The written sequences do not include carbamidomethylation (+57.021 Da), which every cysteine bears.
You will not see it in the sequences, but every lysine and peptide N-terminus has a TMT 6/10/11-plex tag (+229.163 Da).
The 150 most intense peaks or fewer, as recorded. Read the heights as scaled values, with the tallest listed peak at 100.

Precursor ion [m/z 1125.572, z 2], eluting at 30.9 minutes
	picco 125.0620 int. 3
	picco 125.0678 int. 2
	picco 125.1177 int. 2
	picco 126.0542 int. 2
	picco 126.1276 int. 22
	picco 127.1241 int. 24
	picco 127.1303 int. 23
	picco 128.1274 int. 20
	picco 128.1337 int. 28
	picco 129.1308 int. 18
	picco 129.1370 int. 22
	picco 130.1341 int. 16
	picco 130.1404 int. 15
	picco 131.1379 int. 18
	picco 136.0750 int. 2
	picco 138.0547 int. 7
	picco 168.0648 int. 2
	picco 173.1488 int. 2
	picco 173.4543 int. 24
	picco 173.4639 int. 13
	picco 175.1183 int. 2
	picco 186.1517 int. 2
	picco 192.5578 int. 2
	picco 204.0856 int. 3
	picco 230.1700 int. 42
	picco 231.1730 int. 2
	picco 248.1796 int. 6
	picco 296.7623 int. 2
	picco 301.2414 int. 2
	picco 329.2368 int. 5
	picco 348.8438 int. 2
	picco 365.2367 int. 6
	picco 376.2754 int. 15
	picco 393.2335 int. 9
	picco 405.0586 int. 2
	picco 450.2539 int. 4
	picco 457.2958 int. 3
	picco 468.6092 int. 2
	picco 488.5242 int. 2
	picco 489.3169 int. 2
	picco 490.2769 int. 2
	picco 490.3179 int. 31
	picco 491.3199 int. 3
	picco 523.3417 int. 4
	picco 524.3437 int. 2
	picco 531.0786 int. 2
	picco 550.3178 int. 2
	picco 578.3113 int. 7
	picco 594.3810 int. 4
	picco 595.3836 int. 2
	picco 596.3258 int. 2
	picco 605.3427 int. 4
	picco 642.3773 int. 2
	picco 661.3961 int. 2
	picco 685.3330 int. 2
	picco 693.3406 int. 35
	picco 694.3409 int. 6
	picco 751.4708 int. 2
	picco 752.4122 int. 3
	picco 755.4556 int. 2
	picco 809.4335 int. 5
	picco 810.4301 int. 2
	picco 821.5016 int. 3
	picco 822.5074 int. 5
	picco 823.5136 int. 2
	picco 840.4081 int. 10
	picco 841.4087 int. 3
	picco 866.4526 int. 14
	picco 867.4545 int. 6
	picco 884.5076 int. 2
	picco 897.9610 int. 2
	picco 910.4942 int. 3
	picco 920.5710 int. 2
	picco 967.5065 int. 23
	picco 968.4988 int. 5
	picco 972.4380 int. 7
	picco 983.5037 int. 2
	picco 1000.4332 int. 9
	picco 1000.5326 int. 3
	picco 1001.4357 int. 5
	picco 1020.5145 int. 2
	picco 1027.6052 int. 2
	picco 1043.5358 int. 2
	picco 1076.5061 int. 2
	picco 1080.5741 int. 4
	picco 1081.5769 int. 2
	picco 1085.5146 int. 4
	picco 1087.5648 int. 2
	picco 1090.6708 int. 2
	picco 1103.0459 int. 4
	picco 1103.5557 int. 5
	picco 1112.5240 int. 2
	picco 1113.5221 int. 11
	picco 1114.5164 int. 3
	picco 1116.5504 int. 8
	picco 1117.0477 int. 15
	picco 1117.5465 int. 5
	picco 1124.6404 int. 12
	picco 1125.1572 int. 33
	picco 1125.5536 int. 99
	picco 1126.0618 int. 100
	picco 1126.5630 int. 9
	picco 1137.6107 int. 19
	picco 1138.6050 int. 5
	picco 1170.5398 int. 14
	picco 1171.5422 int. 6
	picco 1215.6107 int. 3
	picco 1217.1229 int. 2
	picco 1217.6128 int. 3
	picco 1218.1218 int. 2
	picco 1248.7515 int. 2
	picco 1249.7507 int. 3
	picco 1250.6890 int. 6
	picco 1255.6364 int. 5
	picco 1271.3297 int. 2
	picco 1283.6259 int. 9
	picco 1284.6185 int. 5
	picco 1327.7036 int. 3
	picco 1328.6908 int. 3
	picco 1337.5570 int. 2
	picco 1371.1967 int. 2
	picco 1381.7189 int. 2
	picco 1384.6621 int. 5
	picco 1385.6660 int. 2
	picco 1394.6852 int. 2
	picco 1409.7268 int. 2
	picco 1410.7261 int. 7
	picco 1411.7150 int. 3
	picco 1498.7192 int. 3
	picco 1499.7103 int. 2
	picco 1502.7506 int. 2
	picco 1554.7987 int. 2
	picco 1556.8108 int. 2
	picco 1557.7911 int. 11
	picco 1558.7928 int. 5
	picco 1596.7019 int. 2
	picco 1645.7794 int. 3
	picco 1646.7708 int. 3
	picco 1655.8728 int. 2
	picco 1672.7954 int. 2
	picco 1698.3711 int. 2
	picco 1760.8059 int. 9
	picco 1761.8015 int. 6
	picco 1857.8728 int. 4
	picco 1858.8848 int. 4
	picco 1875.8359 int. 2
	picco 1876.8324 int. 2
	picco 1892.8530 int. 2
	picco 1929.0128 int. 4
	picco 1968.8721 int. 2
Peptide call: YGQDFCLGITGGFDNK
Confidence in the match: secure
Modified residues: only the fixed ones; Calculated mass: 2249.1192 Da; Intensity explained: 57%; Bonds covered: 15 of 15; Residues whose order the peaks leave open: none
Matched peaks: 230.1700 intact tag; 693.3406 b4; 490.3179 y2; 128.1337 reporter; 127.1241 reporter; 967.5065 y7; 127.1303 reporter; 129.1370 reporter; 126.1276 reporter; 128.1274 reporter; 1137.6107 y9; 129.1308 reporter; 131.1379 reporter; 130.1341 reporter; 130.1404 reporter; 1117.0477 p-17^2; 376.2754 y1; 1170.5398 b8; 866.4526 y6; 1113.5221 b7; 1557.7911 y12; 840.4081 b5; 1760.8059 b14; 1283.6259 b9; 393.2335 b1; 1000.4332 b6; 1116.5504 p-18^2; 578.3113 b3; 972.4380 a6; 1410.7261 y11; 694.3409 b4 iso1; 1171.5422 b8 iso1; 1250.6890 y10; 365.2367 a1; 867.4545 y6 iso1; 1761.8015 b14 iso1; 1255.6364 a9; 1384.6621 b10; 809.4335 y5; 1001.4357 b6 iso1; 1558.7928 y12 iso1; 1138.6050 y9 iso1; 1284.6185 b9 iso1; 1117.5465 p-17^2 iso1; 605.3427 y3; 450.2539 b2; 1857.8728 y15; 1858.8848 y15 iso1; 1080.5741 y8; 491.3199 y2 iso1; 1498.7192 b12; 752.4122 y4; 1114.5164 b7 iso1; 841.4087 b5 iso1; 1645.7794 b13; 1646.7708 b13 iso1; 1672.7954 y13; 231.1730 intact tag iso1; 550.3178 a3; 1081.5769 y8 iso1; 136.0750 Imm-Y; 810.4301 y5 iso1; 1499.7103 b12 iso1; 1385.6660 b10 iso1
Probable second peptide in the scan: VQGGALEDSQLVAGVAFK/2 at m/z 1124.14, with 457.2958 b2; 523.3417 y2; 594.3810 y3; 642.3773 b5; 755.4556 b6; 821.5016 y6; 884.5076 b7; 920.5710 y7; 1248.7515 y10; 1327.7036 b11

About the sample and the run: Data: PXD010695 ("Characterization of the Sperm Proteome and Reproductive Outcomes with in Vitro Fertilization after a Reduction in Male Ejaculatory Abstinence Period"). Species of origin: Homo sapiens. Recorded for this sample: material: sperm from semen; clinical group: normal. Proteolysis: trypsin. Instrument: Orbitrap Fusion, HCD.